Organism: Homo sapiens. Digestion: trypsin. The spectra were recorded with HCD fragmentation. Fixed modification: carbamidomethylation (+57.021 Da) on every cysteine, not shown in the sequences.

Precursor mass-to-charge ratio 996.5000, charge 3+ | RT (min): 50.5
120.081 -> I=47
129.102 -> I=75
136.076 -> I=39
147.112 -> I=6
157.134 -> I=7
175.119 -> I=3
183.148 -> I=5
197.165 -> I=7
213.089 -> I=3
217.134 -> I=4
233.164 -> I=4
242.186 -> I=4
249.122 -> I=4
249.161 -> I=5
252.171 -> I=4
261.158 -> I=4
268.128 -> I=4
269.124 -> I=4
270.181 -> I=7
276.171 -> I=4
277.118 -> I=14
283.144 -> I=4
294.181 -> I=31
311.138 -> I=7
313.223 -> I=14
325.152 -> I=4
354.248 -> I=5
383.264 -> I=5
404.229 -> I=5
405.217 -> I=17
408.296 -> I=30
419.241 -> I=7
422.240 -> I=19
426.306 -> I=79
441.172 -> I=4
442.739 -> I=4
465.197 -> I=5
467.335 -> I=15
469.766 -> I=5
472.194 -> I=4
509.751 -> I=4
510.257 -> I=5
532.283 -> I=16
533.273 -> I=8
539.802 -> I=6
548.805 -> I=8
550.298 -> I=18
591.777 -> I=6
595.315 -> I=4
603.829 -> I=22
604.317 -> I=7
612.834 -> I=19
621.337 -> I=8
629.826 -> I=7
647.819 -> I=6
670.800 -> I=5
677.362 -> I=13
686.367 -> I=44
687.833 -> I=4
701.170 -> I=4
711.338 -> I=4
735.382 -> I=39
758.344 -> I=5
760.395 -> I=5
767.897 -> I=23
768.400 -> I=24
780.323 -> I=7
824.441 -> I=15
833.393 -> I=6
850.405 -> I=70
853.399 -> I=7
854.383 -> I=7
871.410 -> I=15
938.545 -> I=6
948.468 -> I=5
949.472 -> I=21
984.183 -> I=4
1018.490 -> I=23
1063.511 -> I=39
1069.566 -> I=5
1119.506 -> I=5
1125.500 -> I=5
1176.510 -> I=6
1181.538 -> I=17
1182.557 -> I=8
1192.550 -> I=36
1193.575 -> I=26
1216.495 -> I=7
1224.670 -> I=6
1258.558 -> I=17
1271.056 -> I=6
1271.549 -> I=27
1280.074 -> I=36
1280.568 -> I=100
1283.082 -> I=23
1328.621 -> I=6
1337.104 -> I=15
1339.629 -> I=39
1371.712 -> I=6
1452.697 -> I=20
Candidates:
1. (+42.01)-ALKLPSTGEGTQFYLFENVDNAQQFK (75%)
2. ALK(+42.01)LPSTGEGTQFYLFENVDNAQQFK (15%)
The fragments leave the site open.
Observed mass: 2986.478 Da
Assignments (first sequence):
m/z 120.081: F immonium
m/z 129.102: y1-H2O
m/z 136.076: Y immonium
m/z 147.112: y1
m/z 276.171: y2-H2O
m/z 294.181: y2
m/z 404.229: y3-H2O
m/z 405.217: y3-NH3
m/z 422.240: y3
m/z 532.283: y4-H2O
m/z 533.273: y4-NH3
m/z 550.298: y4
m/z 621.337: y5
m/z 735.382: y6
m/z 768.400: b14(2+)
m/z 850.405: y7
m/z 949.472: y8
m/z 1063.511: y9
m/z 1192.550: y10
m/z 1339.629: y11
m/z 1452.697: y12